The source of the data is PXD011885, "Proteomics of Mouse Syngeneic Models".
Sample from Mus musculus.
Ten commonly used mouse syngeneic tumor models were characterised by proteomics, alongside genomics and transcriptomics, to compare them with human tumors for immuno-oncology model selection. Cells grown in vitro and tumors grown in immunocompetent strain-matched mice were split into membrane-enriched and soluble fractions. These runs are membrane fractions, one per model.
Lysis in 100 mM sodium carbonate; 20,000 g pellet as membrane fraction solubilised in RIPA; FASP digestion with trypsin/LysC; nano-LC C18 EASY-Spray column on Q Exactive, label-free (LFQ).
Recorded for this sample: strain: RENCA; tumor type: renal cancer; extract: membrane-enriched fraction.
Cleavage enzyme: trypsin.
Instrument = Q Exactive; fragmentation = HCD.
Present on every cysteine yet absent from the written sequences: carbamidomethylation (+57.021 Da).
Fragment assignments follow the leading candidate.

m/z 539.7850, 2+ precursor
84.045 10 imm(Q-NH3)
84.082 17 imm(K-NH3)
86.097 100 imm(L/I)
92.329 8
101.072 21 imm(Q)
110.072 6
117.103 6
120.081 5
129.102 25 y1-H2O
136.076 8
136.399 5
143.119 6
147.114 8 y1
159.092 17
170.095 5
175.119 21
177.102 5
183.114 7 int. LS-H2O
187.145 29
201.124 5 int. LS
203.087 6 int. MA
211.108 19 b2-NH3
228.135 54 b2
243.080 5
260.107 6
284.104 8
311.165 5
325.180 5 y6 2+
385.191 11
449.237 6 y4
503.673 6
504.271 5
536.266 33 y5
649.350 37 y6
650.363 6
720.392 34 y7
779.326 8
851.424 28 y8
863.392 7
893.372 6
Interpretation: LNMALSSSQK
Assignment confidence: 99%
Formula: C44H79N13O16S
Error: +6.1 ppm
Matched intensity: 68%
Cleavages seen: 6 of 9
Protein's organism: Mus musculus
Order not fixed by the main ion series: L1-N2, S7-Q9